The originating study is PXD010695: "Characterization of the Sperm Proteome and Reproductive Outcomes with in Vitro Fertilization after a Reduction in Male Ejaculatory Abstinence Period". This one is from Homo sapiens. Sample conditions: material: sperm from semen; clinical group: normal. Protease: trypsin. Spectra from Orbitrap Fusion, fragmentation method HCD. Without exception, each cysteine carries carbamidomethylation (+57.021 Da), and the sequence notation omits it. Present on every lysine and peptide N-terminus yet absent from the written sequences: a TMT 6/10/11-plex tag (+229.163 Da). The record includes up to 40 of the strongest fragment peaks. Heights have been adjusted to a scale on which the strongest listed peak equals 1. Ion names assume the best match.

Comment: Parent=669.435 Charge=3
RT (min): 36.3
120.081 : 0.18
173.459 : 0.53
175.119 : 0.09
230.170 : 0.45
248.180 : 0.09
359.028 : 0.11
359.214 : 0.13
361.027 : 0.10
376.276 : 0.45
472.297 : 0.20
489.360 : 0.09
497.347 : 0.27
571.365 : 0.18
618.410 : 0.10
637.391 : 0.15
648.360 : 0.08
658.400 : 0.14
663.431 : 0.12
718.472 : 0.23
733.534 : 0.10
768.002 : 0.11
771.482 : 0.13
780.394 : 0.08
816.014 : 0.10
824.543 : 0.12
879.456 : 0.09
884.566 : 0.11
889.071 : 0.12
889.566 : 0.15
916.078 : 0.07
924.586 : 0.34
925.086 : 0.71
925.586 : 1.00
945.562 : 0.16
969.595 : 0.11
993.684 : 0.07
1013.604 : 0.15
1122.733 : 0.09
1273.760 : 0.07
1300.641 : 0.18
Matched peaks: 376.276: y1 +K | 733.534: y2 +K | 993.684: y4 +FL | 497.347: y4++ | 1122.733: y5 +E | 618.410: y6++ +I | 718.472: y8++ +SL | 768.002: y9++ +V | 824.543: y10++ +L | 359.214: b1 +E | 472.297: b2 +L | 571.365: b3 +V | 658.400: b4 +S | 771.482: b5 +L | 884.566: b6 +I | 1013.604: b7 +E | 1273.760: b9 +FL | 816.014: b10++ +K | 663.431: parent-H2O+++ | 120.081: imm(F) | 230.170: whole tag
Proposed peptides:
1. ELVSLIEFLKK, probability 0.99
PTMs: only the fixed ones; Formula: C87[13C]12H167N16[15N]3O23; Calculated monoisotopic mass: 2005.2796 Da; Intensity explained: 45%; Backbone bonds with an ion: 9 of 10; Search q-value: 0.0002; From protein: Dynein axonemal heavy chain 3 (DNAH3, Q8TD57); Protein positions: 721-731; Species: Homo sapiens; Residues whose order the peaks leave open: F8-L9